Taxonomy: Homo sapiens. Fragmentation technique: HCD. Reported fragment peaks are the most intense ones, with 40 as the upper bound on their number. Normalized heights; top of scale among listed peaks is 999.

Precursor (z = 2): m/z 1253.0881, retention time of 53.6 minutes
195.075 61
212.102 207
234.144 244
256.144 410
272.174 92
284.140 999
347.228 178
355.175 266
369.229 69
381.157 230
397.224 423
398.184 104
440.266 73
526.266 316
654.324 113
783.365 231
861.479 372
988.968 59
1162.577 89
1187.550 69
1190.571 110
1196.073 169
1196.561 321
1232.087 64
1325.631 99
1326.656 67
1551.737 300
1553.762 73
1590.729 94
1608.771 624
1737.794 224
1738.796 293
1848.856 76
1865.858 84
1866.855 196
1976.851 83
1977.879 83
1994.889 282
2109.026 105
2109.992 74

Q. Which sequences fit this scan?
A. [+43.0058]-APWIEQEGPEYWDRETQISK, probability 99%

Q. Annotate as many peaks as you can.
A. y_2 = 234.144 | y_3 = 347.228 | y_7 = 861.479 | y_9 = 1162.577 | y_10 = 1325.631 | y_12 = 1551.737 | y_13 = 1608.771 | y_14 = 1737.794 | y_15 = 1865.858 | y_16 = 1994.889 | y_19++ = 1196.073 | b_2 = 212.102 | b_3 = 398.184 | y_10-H2O++ = 654.324 | y_13-H2O = 1590.729 | y_15-NH3 = 1848.856 | y_16-NH3 = 1977.879 | y_16-H2O++ = 988.968 | y_19-NH3++ = 1187.550 | int PW-CO = 256.144 | int PW = 284.140 | int PWI = 397.224 | int PWIE = 526.266 | int PWIEQE = 783.365 | y_14 iso1 = 1738.796

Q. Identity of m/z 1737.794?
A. m/z 1737.794 is due to y_14, that is, the last 14 residues (EGPEYWDRETQISK), charge 1+.

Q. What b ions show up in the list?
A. b2 and b3.